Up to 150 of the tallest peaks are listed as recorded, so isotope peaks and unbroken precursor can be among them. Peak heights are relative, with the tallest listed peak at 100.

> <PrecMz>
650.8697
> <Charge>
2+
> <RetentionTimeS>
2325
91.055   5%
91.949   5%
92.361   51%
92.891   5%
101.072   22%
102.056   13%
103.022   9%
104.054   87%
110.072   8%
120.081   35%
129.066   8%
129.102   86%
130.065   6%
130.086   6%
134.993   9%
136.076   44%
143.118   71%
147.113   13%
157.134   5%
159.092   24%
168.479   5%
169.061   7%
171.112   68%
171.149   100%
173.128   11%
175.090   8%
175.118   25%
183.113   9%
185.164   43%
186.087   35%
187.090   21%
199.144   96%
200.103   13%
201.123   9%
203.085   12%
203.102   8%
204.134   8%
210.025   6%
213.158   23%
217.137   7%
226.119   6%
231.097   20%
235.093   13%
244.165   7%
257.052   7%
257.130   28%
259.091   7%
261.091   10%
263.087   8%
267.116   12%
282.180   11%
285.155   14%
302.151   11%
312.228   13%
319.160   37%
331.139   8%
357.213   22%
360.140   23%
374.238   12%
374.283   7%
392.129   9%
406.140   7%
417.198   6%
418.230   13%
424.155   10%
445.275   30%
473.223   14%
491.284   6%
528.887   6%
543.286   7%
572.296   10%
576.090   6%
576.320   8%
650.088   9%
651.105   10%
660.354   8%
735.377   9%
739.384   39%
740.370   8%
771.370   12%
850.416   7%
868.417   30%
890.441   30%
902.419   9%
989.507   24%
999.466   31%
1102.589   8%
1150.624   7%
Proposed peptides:
  VVIVTEELVDGK [50%]
  VVIVTEEIVDGK [50%]
Mass alone cannot separate the I and L versions.
What each peak is under the best match:
147.11	y1
204.13	y2
319.16	y3
418.23	y4
660.35	y6
890.44	y8
989.51	y9
1102.59	y10
199.14	b2
312.23	b3
129.10	y1-H2O
130.09	y1-NH3
543.29	y10-NH3++
171.15	a2
360.14	int(TEE)
473.22	int(TEEL)
102.06	imm. E
Likely also present: VAMMEYMAQVK (2+), giving b2 171.11, b3 302.15, y3 374.24, y4 445.28, y5 576.32, y7 868.42, y8 999.47

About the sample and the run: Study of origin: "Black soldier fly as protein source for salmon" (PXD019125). In terms of species, the sample is from Salmo salar. Conditions of this sample: material: skin mucus; time: 7 weeks of feeding. Cleaved with trypsin. Instrument = Q Exactive; fragmentation = HCD.